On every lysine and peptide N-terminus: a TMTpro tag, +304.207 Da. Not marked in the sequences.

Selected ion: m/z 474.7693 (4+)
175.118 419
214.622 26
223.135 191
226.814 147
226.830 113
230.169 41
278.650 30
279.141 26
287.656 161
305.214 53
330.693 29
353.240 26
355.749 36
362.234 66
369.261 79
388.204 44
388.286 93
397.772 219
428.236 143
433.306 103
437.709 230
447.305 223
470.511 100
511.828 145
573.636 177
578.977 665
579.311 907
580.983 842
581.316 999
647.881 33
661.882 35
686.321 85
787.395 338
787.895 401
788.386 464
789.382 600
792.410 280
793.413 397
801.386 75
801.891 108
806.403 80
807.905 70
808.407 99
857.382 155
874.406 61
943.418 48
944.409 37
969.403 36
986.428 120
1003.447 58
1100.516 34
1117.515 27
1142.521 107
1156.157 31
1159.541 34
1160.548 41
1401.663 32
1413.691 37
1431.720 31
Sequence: KGVEGNEENRR
Certainty: 99%
Modified residues: only the fixed ones
Precursor error: +0.6 ppm
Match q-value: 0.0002
Precursor neutral mass: 1895.048 Da
Residues whose order the peaks leave open: G5-E7, N9-R10
Explained peaks: [(175.118, "y1"), (437.709, "y7(2+)"), (447.305, "b3(2+)"), (397.772, "b2(2+)"), (223.135, "y3(2+)"), (287.656, "y4(2+)"), (857.382, "y7-17"), (511.828, "b4(2+)"), (428.236, "y3-17"), (986.428, "y8-17"), (1142.521, "y10-17"), (470.511, "parent-17(4+)"), (686.321, "y5-17"), (369.261, "b1(2+)"), (874.406, "y7"), (1003.447, "y8"), (305.214, "tag ion"), (1160.548, "y10 iso1"), (661.882, "b7(2+)"), (1159.541, "y10"), (278.650, "y4-18(2+)"), (214.622, "y3-17(2+)"), (279.141, "y4-17(2+)")]

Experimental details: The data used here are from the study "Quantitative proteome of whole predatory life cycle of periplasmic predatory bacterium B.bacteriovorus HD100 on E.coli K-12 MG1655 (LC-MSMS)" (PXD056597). Biological source: Bdellovibrio bacteriovorus HD100. Recorded for this sample: strain: HD100 and K-12 MG1655; material: cell pellet; genotype: wild type; medium: Ca/HEPES buffer. Proteolysis was carried out with trypsin. Spectra from Orbitrap Fusion Lumos.